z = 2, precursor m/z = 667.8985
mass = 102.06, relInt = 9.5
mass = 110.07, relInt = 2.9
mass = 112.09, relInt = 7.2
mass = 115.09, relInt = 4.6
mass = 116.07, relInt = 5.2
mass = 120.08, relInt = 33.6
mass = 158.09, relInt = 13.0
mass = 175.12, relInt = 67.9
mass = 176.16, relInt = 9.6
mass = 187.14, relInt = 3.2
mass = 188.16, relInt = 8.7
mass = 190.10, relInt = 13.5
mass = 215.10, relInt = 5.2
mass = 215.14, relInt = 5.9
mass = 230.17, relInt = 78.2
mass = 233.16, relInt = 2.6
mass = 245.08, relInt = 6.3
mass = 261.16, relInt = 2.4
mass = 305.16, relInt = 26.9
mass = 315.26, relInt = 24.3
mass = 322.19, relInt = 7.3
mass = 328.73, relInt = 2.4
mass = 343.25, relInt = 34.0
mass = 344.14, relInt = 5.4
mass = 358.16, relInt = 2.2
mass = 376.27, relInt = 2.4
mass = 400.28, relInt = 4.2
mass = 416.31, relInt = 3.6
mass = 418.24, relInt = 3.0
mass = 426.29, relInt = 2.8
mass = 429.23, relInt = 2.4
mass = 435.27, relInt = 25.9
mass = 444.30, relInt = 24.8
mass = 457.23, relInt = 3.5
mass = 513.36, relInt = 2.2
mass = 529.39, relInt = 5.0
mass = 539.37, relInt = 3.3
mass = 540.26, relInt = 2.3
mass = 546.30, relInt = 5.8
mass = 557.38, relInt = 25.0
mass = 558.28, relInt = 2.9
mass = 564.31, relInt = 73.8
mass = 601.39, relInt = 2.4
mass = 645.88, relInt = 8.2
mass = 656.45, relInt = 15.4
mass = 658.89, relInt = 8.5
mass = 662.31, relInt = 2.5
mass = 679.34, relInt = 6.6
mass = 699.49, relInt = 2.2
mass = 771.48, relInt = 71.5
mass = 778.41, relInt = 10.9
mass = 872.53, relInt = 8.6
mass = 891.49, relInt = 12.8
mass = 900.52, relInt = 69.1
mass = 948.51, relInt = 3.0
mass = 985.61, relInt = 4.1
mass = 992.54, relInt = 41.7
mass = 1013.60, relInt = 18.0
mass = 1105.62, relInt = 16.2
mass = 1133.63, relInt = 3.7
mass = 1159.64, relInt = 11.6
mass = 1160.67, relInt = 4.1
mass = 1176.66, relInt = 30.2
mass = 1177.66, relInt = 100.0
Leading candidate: (+229.16)-LTIVDEIFR 0.99
Monoisotopic mass: 1333.7808 Da | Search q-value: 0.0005 | Source protein: Fibronectin type-III domain-containing protein (NEMVEDRAFT_v1g242265, A7S1W3) | Residues: 812-820 | Order not shown by the fragments: none
Fragment matches:
m/z 230.17: tag ion
m/z 564.31: y(4)
m/z 771.48: b(5)
m/z 900.52: b(6)
m/z 175.12: y(1)
m/z 992.54: y(8)
m/z 343.25: b(1)
m/z 120.08: F immonium
m/z 305.16: y(2)-NH3
m/z 435.27: y(3)
m/z 557.38: b(3)
m/z 444.30: b(2)
m/z 315.26: a(1)
m/z 1013.60: b(7)
m/z 656.45: b(4)
m/z 158.09: y(1)-NH3
m/z 891.49: y(7)
m/z 778.41: y(6)
m/z 102.06: E immonium
m/z 872.53: a(6)
m/z 658.89: precursor-H2O++
m/z 322.19: y(2)
m/z 112.09: R-NH3 immonium
m/z 679.34: y(5)
m/z 245.08: internal DE
m/z 215.14: internal TI
m/z 546.30: y(4)-H2O
m/z 344.14: internal VDE
m/z 215.10: internal VD
m/z 529.39: a(3)
m/z 1160.67: b(8)
m/z 985.61: a(7)
m/z 416.31: a(2)
m/z 457.23: internal IVDE
m/z 539.37: b(3)-H2O
m/z 187.14: internal TI-CO
m/z 418.24: y(3)-NH3
m/z 426.29: b(2)-H2O
m/z 233.16: internal IF-CO
m/z 662.31: y(5)-NH3
m/z 261.16: internal IF
m/z 429.23: internal TIVD
m/z 358.16: internal DEI

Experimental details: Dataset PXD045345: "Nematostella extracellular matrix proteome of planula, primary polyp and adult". The biological source of the sample is Nematostella vectensis. Recorded for this sample: material: decellularized mesoglea (extracellular matrix). Proteins were subjected to digestion with trypsin. Recorded on Q Exactive.